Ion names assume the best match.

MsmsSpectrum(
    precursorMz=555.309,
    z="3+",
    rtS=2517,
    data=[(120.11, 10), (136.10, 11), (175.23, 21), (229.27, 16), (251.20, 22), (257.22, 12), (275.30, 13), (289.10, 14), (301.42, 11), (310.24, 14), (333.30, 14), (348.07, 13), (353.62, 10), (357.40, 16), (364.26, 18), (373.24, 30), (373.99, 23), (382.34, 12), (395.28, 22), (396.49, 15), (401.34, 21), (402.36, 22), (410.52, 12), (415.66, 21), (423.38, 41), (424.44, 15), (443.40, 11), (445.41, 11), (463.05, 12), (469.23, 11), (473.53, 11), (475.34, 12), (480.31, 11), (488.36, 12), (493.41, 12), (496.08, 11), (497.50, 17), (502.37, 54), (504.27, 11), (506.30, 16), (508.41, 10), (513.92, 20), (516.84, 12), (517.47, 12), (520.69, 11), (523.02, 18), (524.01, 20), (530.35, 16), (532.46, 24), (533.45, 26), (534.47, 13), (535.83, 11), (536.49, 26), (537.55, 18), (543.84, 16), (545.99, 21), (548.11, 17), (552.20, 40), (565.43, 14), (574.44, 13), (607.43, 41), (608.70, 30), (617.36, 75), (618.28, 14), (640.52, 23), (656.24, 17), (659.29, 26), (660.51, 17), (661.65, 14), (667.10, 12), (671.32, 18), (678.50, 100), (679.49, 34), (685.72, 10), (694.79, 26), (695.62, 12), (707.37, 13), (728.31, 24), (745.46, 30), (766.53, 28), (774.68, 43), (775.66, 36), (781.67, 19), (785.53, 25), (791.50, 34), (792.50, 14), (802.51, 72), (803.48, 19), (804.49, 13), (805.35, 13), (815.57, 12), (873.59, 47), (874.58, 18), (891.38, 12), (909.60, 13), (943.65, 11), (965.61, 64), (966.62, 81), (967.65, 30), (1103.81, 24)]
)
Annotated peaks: y(1) +R (175.23), y(4) +EVV (502.37), y(5) +D (617.36), y(6) +Q (745.46), y(7) +G (802.51), y(8) +A (873.59), b(4) (423.38), b(6) +IA (607.43), b(7) +A (678.50), b(8) +L (791.50), y(2)-NH3 (257.22), a(5) (508.41), y(3) or y(6)²⁺ (373.24), b(4) M+1 (424.44), y(5) M+1 (618.28), b(7) M+1 (679.49), b(8) M+1 (792.50), y(7) M+1 (803.48), y(8) M+1 (874.58)
Match: TALHIAALAGQDEVVR, 99%
PTMs: none
Chemical formula: C72H122N22O23
Specificity: one end was not made by the enzyme

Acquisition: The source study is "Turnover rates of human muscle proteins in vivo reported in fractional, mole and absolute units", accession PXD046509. This sample is of Homo sapiens origin. Experimental condition: material: vastus lateralis muscle; clinical group: healthy, physically active; treatment: daily deuterium oxide (D2O) intake; time: day 8 of D2O intake. Digestion of the proteins employed trypsin. Instrument used: Q Exactive HF. Fragmentation used: HCD. Fragment tolerance: 0.5 m/z.